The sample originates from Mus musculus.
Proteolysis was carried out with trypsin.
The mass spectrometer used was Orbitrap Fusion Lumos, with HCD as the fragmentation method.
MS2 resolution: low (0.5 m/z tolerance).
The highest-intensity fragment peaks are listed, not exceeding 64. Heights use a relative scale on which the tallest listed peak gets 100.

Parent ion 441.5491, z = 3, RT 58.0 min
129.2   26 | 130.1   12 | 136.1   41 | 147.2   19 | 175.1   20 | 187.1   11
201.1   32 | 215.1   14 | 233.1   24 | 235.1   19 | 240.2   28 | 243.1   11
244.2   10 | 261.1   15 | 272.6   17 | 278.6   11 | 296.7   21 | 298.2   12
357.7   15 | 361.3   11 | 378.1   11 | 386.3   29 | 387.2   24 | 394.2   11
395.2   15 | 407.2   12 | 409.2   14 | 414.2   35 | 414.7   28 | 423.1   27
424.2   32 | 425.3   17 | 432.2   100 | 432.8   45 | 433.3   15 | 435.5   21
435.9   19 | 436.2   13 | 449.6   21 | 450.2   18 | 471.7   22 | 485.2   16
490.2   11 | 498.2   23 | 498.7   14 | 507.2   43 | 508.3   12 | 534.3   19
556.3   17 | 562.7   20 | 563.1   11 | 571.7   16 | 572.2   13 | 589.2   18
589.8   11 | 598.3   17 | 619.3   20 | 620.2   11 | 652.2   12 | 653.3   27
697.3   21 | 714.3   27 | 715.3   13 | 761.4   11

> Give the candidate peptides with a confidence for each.
QQAPHYLYM(ox)R (confidence 0.99)

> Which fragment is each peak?
136.1 -> imm(Y) | 175.1 -> y(1) | 407.2 -> b(4)-18 | 435.9 -> prec-18^3+ | 449.6 -> y(6)^2+ | 485.2 -> y(3) | 498.2 -> y(7)^2+ | 598.3 -> y(4) | 761.4 -> y(5)